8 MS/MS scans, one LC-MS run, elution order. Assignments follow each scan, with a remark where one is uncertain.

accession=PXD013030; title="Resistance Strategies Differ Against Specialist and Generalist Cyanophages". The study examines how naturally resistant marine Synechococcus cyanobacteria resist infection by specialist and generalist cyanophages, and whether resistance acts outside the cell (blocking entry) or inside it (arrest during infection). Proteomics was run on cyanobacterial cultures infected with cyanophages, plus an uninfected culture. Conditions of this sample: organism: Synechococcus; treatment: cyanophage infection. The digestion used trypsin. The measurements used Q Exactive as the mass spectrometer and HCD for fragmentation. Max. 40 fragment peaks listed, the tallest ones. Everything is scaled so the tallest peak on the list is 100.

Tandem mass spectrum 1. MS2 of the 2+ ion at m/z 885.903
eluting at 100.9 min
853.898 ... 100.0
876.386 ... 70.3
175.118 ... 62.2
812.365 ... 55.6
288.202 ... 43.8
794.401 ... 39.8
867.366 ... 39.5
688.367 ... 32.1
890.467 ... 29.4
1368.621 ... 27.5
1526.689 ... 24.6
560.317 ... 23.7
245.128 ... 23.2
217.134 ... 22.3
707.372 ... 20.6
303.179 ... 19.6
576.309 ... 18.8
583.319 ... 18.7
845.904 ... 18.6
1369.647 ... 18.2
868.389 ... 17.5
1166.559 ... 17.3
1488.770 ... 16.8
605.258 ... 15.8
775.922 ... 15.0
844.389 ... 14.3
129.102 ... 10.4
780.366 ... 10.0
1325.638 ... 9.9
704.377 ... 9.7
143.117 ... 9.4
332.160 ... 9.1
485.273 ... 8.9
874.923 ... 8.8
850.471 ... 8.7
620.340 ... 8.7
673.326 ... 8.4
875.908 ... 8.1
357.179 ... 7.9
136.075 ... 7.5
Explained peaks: y1 = 175.118 | y15++ = 812.365 | y6 = 688.367 | y12 = 1368.621 | y14 = 1526.689 | y5 = 560.317 | b2 = 245.128 | a2 = 217.134 | y2 = 303.179 | y10 = 1166.559 | b6 = 605.258 | b3 = 332.160
Proposed sequence: FPSASDM[Dioxidation]ESVQGSIQR
Certainty: fairly confident
Mods: dioxidation on M7
Measured neutral mass: 1769.791 Da

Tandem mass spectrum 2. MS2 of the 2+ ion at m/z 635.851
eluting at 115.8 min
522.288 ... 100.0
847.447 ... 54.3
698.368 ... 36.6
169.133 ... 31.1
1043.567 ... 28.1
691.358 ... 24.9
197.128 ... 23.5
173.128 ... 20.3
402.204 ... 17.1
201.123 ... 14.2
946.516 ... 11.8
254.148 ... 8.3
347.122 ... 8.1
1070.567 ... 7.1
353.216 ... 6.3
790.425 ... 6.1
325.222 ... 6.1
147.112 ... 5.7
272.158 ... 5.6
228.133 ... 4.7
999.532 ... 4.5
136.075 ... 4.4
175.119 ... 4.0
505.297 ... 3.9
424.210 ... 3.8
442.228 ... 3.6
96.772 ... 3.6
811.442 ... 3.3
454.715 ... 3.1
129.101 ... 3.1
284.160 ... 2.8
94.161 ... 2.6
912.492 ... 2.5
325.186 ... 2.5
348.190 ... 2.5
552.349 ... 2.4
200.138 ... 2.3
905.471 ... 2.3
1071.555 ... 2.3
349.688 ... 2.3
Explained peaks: y11++ = 522.288 | y9 = 847.447 | internal PV-CO = 169.133 | y11 = 1043.567 | y7 = 691.358 | internal PV = 197.128 | internal TV-CO = 173.128 | internal TV = 201.123 | y10 = 946.516 | internal PVG = 254.148 | internal PVGV = 353.216 | y8 = 790.425 | y1 = 147.112 | b3 = 228.133 | y5 = 505.297 | y1-H2O = 129.101 | b4 = 325.186 | a3 = 200.138
Proposed sequence: GGIPVGVGQ[Deamidated]GTTVK
Certainty: fairly confident
Mods: deamidation on Q9
Measured neutral mass: 1269.687 Da

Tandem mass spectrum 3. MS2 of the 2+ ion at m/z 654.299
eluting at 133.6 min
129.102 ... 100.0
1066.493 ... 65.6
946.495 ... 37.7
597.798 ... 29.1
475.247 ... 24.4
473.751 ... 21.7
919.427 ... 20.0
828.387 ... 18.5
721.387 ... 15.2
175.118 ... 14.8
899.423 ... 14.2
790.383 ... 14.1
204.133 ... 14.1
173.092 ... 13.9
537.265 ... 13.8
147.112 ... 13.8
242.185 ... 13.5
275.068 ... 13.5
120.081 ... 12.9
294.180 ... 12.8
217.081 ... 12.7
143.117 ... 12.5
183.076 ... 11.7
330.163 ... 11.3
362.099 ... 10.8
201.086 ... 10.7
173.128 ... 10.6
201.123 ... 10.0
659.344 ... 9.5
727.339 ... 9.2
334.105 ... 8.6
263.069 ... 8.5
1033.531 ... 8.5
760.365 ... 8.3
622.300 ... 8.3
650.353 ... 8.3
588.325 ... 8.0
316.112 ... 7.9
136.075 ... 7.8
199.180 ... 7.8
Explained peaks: y1-H2O = 129.102 | y8 = 946.495 | y8++ = 473.751 | y6 = 721.387 | y4 = 537.265 | y1 = 147.112 | b2 = 275.068 | immonium F = 120.081 | y2 = 294.180 | b3 = 362.099 | a3 = 334.105 | y9 = 1033.531 | y5 = 650.353
Proposed sequence: [Formyl]-DMSPQALNEFK
Certainty: fairly confident
Mods: formylation on the N-terminus
Measured neutral mass: 1306.583 Da

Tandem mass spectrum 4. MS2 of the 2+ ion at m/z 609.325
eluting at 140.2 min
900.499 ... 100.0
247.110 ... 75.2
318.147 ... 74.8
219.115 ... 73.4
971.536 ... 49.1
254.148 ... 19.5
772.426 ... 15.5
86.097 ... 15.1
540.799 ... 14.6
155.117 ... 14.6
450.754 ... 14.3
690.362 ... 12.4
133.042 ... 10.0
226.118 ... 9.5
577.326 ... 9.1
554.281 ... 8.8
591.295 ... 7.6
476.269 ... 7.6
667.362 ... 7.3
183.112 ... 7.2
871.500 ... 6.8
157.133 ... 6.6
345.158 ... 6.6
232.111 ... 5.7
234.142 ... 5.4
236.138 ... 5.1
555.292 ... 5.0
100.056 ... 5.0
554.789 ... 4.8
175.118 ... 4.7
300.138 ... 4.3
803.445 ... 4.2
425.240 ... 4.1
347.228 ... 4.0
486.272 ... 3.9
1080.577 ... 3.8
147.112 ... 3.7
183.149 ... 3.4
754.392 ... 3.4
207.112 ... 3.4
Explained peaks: none made
Proposed sequence: no reliable match
Measured neutral mass: 1216.635 Da

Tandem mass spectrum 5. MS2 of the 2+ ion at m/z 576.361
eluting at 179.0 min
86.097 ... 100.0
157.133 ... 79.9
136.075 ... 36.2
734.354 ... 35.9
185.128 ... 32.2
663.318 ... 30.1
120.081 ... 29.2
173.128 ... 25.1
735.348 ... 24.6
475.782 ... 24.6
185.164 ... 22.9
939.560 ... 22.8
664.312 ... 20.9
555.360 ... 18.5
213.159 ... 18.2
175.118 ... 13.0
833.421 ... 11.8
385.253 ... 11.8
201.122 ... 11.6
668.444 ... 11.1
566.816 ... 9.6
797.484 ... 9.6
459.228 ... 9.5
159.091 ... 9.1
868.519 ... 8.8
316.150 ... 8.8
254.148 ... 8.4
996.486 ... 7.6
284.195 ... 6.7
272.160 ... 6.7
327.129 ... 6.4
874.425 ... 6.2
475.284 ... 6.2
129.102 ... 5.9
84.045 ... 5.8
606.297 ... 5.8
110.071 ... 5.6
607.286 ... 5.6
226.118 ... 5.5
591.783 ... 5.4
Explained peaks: immonium L/I = 86.097 | a2 = 185.164 | y9 = 939.560 | y5 = 555.360 | b2 = 213.159 | y1 = 175.118 | y3 = 385.253 | y6 = 668.444 | y7 = 797.484 | y8 = 868.519 | b3 = 284.195 | immonium E-H2O = 84.045
Proposed sequence: VLAAELGIPLR
Certainty: confident
Mods: none
Measured neutral mass: 1150.707 Da

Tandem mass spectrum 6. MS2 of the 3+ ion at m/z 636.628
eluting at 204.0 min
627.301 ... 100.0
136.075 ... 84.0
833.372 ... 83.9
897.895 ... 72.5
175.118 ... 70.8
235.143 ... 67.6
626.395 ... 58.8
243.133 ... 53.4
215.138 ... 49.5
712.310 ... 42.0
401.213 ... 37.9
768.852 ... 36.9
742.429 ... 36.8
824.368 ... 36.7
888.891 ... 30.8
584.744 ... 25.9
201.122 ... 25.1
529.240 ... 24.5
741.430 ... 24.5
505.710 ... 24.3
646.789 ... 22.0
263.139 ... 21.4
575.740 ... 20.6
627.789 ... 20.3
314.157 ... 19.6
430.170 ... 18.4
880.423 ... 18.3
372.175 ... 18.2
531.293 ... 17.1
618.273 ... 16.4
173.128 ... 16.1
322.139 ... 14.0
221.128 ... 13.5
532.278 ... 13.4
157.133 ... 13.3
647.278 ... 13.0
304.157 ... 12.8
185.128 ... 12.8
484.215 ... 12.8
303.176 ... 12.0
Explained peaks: y5 = 627.301 | y15++ = 833.372 | y16++ = 897.895 | y1 = 175.118 | b2 = 243.133 | a2 = 215.138 | y13++ = 712.310 | y3 = 401.213 | y14++ = 768.852 | y15-H2O++ = 824.368 | y16-H2O++ = 888.891 | internal SI = 201.122 | y12++ = 646.789 | y5++ = 314.157 | b3 = 372.175 | internal SI-CO = 173.128 | y2 = 304.157
Proposed sequence: IEELMAAVDASIPEPER, carrying a calcium ion in place of two protons (+37.947 Da) at an undetermined site
Certainty: fairly confident
Measured neutral mass: 1906.862 Da

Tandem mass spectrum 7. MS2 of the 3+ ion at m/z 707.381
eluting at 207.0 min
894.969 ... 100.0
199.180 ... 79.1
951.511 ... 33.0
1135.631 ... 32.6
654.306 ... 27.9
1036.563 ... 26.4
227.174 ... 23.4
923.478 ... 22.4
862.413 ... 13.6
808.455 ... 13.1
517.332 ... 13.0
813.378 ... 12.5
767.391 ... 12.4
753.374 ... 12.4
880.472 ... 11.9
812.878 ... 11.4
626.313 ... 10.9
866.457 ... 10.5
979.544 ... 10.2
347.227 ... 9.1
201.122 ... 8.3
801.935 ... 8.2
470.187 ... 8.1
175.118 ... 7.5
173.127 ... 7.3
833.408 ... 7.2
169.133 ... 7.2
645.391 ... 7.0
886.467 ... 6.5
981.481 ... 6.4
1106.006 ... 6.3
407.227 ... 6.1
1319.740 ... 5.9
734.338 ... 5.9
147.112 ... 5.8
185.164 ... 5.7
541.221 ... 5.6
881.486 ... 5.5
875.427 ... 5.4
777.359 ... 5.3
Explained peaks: a2 = 199.180 | y10 = 1135.631 | y9 = 1036.563 | b2 = 227.174 | y8 = 923.478 | y7 = 808.455 | y5 = 517.332 | y3 = 347.227 | y6 = 645.391 | y12 = 1319.740 | y1 = 147.112
Proposed sequence: LLGEAE[Carbamidomethyl]MALVLDYQGLSIK
Certainty: doubtful
Other possibilities: LLGE[Carbamidomethyl]AEMALVLDYQGLSIK (doubtful); LLGEAEM[Carbamidomethyl]ALVLDYQGLSIK (doubtful)
These differ only in where the modification sits.
Measured neutral mass: 2119.121 Da

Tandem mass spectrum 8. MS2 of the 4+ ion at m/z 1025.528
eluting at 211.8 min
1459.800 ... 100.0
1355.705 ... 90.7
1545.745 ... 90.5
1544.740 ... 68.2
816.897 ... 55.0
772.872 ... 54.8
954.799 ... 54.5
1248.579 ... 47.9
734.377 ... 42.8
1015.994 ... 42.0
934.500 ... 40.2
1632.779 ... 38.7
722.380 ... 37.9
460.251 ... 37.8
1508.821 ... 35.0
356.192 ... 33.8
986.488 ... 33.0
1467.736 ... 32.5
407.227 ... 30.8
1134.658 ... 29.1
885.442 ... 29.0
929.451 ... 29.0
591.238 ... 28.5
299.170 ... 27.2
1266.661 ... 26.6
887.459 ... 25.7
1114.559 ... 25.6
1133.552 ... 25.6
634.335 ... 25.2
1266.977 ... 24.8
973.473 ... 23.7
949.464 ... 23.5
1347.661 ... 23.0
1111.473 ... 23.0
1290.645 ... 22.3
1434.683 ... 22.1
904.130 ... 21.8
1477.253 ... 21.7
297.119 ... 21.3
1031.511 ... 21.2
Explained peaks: y25++ = 1355.705 | y14 isotope = 1545.745 | y14 = 1544.740 | y14++ = 772.872 | b4 = 356.192 | b3 = 299.170 | y6 = 634.335 | y25+++ = 904.130
Proposed sequence: NLAGLTDATSAELEPGTTHPVIHLLPEQQDVVDLGGTMR picked at isotope +3
Certainty: tentative
Measured neutral mass: 4098.083 Da (M+3 peak)